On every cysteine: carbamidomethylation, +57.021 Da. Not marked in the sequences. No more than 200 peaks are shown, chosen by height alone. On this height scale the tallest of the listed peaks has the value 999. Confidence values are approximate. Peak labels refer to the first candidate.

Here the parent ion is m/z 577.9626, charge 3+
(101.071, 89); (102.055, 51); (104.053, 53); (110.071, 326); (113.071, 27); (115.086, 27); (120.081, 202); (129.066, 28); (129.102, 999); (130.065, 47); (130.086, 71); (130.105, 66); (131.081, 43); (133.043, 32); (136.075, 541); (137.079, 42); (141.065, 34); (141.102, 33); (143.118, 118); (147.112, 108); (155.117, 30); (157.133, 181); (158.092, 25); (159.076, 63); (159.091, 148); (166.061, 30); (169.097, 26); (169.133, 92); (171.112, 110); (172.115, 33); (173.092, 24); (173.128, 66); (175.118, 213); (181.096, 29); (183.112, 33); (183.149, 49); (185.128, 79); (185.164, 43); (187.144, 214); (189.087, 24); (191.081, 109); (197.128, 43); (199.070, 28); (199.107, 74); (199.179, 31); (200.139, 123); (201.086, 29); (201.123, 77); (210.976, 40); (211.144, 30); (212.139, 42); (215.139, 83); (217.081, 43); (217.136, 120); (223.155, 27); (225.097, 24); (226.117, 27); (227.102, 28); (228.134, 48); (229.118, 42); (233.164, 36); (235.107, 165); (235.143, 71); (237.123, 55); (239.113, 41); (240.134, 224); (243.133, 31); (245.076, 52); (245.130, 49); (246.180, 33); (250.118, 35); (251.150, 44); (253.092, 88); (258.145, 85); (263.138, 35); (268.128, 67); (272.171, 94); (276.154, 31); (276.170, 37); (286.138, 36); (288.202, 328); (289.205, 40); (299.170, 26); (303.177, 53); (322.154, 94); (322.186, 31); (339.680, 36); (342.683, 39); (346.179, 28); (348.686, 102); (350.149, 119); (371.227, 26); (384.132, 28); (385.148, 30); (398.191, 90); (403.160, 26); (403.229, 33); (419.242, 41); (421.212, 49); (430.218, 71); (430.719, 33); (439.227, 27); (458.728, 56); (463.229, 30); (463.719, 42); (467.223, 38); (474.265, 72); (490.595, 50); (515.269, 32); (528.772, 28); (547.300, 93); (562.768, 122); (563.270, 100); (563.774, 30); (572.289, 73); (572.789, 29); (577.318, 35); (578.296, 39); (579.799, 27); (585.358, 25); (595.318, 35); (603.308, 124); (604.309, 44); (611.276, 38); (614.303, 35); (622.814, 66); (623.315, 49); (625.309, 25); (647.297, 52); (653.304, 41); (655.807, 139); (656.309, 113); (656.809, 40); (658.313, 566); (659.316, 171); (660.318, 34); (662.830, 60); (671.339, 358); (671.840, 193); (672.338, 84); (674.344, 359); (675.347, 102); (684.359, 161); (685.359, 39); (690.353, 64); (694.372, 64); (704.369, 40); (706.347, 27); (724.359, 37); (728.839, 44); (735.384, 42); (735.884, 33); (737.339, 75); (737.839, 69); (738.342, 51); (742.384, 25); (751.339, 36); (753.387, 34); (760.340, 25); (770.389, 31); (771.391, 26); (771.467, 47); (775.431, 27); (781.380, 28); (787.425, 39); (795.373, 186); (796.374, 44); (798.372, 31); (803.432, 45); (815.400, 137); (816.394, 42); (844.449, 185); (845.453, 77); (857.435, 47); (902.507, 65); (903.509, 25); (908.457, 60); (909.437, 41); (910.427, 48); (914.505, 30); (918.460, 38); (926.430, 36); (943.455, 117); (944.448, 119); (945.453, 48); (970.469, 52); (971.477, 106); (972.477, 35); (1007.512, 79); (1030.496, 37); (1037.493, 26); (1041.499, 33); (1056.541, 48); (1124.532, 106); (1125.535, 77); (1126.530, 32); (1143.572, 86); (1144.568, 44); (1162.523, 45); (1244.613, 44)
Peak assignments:
mz,ion
175.118,y1
288.202,y2
419.242,y3
547.300,y4
684.359,y5
342.683,y5^2+
815.400,y6
943.455,y7
1056.541,y8
528.772,y8^2+
1143.572,y9
572.289,y9^2+
1244.613,y10
622.814,y10^2+
671.339,y11^2+
735.384,y12^2+
490.595,y12^3+
158.092,y1-NH3
798.372,y6-NH3
926.430,y7-NH3
463.719,y7-NH3^2+
614.303,y10-NH3^2+
662.830,y11-NH3^2+
658.313,b6-H2O
1030.496,b9-H2O
235.107,a2
268.128,int. PTS-H2O
286.138,int. PTS
101.071,immonium Q
104.053,immonium M
110.071,immonium H
120.081,immonium F
289.205,y2 13C
572.789,y9^2+ 13C
623.315,y10^2+ 13C
659.316,b6-H2O 13C
660.318,b6-H2O 13C2
671.840,y11^2+ 13C
672.338,y11^2+ 13C2
685.359,y5 13C
735.884,y12^2+ 13C
1144.568,y9 13C
Best match: DFKPTSLQMHQMLR (0.99)
Monoisotopic mass: 1730.8596 Da | Error: +3.7 ppm | Matched intensity: 29% | Bond coverage: 12 of 13 | Precursor neutral mass: 1730.866 Da

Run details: The sample under study is from Actinia fragacea. Experimental condition: material: nematocysts; extract: SDT buffer protein extract, trypsin digest. The peptides result from digestion with trypsin. The mass spectrometer used for acquisition was Q Exactive HF.